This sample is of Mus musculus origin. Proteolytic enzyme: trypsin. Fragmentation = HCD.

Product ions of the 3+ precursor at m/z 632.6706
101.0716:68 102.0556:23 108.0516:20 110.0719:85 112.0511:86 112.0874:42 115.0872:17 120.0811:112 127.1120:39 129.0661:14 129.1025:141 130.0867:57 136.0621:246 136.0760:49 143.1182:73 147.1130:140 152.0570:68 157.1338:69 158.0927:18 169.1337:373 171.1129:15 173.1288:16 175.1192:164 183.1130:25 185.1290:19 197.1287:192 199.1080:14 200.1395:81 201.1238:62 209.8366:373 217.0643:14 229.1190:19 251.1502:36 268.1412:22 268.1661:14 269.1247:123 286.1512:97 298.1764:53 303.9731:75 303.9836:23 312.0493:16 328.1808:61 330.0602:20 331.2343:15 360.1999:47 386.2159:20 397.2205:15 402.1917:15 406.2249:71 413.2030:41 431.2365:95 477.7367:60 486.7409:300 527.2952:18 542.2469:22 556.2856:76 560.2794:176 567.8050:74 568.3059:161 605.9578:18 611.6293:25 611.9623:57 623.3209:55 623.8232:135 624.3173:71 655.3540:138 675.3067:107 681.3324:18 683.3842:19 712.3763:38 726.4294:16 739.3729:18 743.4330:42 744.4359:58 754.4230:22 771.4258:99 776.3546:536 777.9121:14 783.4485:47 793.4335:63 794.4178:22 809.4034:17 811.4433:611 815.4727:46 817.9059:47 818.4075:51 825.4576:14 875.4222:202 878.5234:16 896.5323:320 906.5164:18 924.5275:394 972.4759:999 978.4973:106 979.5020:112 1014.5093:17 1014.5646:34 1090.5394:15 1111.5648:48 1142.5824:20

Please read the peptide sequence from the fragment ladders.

Taking the precursor at m/z 632.6706 with its charge of 3+, we get a neutral mass of 1894.990 Da.

The y ions, taken from the C-terminus, build up from water plus a proton (19.018):
y1 175.1192: +156.1014 = R
y3 360.1999: +185.0807 = possibly A + N, or G + Q
y4 431.2365: +71.0366 = A
y5 560.2794: +129.0429 = E
y6 675.3067: +115.0273 = D
y7 776.3546: +101.0479 = T
y8 875.4222: +99.0676 = V
y9 972.4759: +97.0537 = P
y11 1142.5824: +170.1065 = possibly A + V, or G + L/I
Gap between the last y ion and the whole peptide (MH+): 753.41 = residues left unassigned

b series, read from the N-terminus, starting from a proton (1.007):
b ion 527.2952: +526.2879 = residues left unassigned
b ion 655.3540: +128.0588 = Q
b ion 754.4230: +99.0690 = V
b ion 811.4433: +57.0203 = G
b ion 924.5275: +113.0842 = L/I

What the steps support is [526.2879 Da]QVGLPVTDEA[185.0807 Da]R; they leave the rest open. Any L could be I.

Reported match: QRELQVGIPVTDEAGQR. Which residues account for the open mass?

The gap of 526.2879 is QREL, calculated 526.286.
The gap of 185.0807 is GQ, calculated 185.080.
Total: 1894.986 Da calculated, 1894.990 Da from the precursor.

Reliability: 99%
Assigned peaks: 175.12 y1, 360.20 y3, 431.24 y4, 560.28 y5, 675.31 y6, 776.35 y7, 875.42 y8, 972.48 y9, 486.74 y9^2, 1142.58 y11, 527.30 b4, 655.35 b5, 328.18 b5^2, 754.42 b6, 811.44 b7, 406.22 b7^2, 924.53 b8, 158.09 y1-17, 286.15 y2-17, 477.74 y9-18^2, 268.14 b2-17, 793.43 b7-18, 794.42 b7-17, 397.22 b7-18^2, 906.52 b8-18, 101.07 a1, 386.22 a3, 726.43 a6, 783.45 a7, 896.53 a8, 129.07 internal AG, 143.12 internal GI-28, 169.13 internal PV-28, 171.11 internal GI, 173.13 internal VT-28, 183.11 internal VT-18, 197.13 internal PV, 201.12 internal VT, 268.17 internal GIP, 298.18 internal PVT, 413.20 internal PVTD, 542.25 internal PVTDE, 102.06 imm. E, 112.09 imm. R-17